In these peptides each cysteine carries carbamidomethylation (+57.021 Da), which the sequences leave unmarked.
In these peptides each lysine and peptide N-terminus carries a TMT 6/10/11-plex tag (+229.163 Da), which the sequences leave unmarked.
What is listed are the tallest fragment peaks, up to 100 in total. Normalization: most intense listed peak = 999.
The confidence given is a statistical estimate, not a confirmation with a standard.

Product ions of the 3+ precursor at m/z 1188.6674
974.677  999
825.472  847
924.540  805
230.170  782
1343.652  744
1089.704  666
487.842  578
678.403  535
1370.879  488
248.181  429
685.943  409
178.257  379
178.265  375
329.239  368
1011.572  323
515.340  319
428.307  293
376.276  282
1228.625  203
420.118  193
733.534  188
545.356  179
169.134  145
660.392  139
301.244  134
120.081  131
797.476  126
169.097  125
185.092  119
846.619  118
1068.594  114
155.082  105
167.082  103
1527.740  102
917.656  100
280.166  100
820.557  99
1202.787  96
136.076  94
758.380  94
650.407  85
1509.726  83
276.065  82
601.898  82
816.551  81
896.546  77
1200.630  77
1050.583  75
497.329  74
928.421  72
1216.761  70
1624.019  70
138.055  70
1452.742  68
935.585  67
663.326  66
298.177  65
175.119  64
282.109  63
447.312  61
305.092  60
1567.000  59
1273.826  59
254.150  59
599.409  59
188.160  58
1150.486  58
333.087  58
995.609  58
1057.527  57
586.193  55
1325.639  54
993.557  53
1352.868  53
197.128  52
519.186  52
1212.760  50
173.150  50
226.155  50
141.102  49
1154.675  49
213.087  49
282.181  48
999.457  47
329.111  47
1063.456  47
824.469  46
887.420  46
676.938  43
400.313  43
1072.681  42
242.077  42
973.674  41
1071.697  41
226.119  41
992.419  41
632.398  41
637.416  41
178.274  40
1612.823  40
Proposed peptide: VVSYFVSGCDPSIMGIGPVPAINGALKK
Estimated confidence: confident, 99%
Next best: none in contention
Molecular formula: C154[13C]12H270N35[15N]3O43S2; Precursor error: -1.7 ppm; Intensity explained: 67%; Bonds covered: 16 of 27; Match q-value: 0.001; Neutral mass: 3562.980 Da
Peaks accounted for: 120.081 -> Imm-F, 136.076 -> Imm-Y, 141.102 -> internal-PA-CO, 155.082 -> internal-GP, 167.082 -> internal-PS-H2O, 169.097 -> internal-PA, 169.134 -> internal-PV-CO, 185.092 -> internal-PS, 197.128 -> internal-PV, 213.087 -> internal-DP, 230.170 -> cleaved tag, 254.150 -> internal-GPV, 276.065 -> internal-CD, 280.166 -> internal-PSI-H2O, 282.181 -> internal-PAI, 298.177 -> internal-PSI, 301.244 -> a1+, 305.092 -> internal-SGC, 329.239 -> b1+, 333.087 -> internal-GCD, 376.276 -> y1+, 400.313 -> a2+, 420.118 -> internal-SGCD, 428.307 -> b2+, 487.842 -> y5++, 497.329 -> b3-H2O+, 515.340 -> b3+, 599.409 -> internal-GALK, 650.407 -> a4+, 660.392 -> b4-H2O+, 676.938 -> y9-NH3++, 678.403 -> b4+, 733.534 -> y2+, 797.476 -> a5+, 825.472 -> b5+, 846.619 -> y3+, 896.546 -> a6+, 917.656 -> y4+, 924.540 -> b6+, 974.677 -> y5+, 993.557 -> b7-H2O+, 1011.572 -> b7+, 1050.583 -> b8-H2O+, 1068.594 -> b8+, 1071.697 -> y6-NH3+, 1200.630 -> a9+, 1228.625 -> b9+, 1325.639 -> b10-H2O+, 1343.652 -> b10+, 1352.868 -> y9-NH3+, 1509.726 -> b12-H2O+, 1527.740 -> b12+

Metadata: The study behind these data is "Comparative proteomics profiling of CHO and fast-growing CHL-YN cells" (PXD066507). Material from Cricetulus griseus was analysed. The sample: tmt channels: CHO-K1-IgG cells, CHL-YN-IgG cells, lung tissue (triplicates); fraction: 24. Proteins were cut into peptides with trypsin. Run on Orbitrap Fusion Lumos, fragmented with HCD.